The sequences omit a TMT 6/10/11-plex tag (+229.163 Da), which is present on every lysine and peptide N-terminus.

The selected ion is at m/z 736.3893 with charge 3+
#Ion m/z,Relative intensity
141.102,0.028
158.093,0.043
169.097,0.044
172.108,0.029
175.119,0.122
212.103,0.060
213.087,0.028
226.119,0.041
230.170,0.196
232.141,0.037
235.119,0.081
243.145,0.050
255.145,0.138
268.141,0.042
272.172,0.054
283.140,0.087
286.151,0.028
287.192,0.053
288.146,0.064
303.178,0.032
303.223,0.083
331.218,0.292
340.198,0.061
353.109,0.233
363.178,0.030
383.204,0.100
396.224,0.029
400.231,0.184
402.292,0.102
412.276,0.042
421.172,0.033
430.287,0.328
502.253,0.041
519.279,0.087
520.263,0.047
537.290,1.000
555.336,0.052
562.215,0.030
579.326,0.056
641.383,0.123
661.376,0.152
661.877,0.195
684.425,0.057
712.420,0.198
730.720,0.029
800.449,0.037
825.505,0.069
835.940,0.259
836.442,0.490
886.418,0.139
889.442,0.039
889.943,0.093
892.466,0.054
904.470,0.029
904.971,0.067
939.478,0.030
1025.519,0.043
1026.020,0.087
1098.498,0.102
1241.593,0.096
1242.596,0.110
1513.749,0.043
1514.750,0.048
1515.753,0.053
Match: TVPNAIQRPDYADHPAGR (99%)
Modifications: only the fixed ones
Formula: C93[13C]4H152N29[15N]O29
Calculated mass: 2206.1446 Da
Precursor error: +0.7 ppm
Intensity explained: 75%
Cleavages seen: 12 of 17
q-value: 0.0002
Source protein: Methionine aminopeptidase (MAP1A, Q9VC48)
Species: Drosophila melanogaster
Annotation: 537.290 is y5 | 836.442 is b13^2 M+1 | 430.287 is b2 | 331.218 is b1 | 835.940 is b13^2 | 712.420 is b5 | 230.170 is intact tag | 661.877 is b10^2 M+1 | 400.231 is y4 | 661.376 is b10^2 | 886.418 is y8 | 641.383 is b4 | 175.119 is y1 | 402.292 is a2 | 1098.498 is y10 | 383.204 is y4-17 | 283.140 is int PNA | 303.223 is a1 | 235.119 is int HP | 825.505 is b6 | 212.103 is int PN | 684.425 is a5 | 555.336 is b8^2 | 520.263 is y5-17 | 169.097 is int PA | 158.093 is y1-17 | 412.276 is b2-18 | 226.119 is int PAG | 889.442 is y16^2 | 232.141 is y2 | 303.178 is y3 | 363.178 is int HPAG | 562.215 is int PDYAD | 730.720 is precursor-17^3 | 396.224 is int PNAI | 904.470 is b14^2 | 141.102 is int PA-28 | 213.087 is int PD | 286.151 is y3-17

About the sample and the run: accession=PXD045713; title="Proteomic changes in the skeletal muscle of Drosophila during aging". The sample analysed here came from Drosophila melanogaster. The sample: run type: fraction series; strain: w1118; material: thorax (skeletal muscle), male; mixed conditions: age 1 week and 8 weeks; fraction: 15. Protein digestion was performed with trypsin. MS2 spectra: HCD, acquired on Orbitrap Fusion.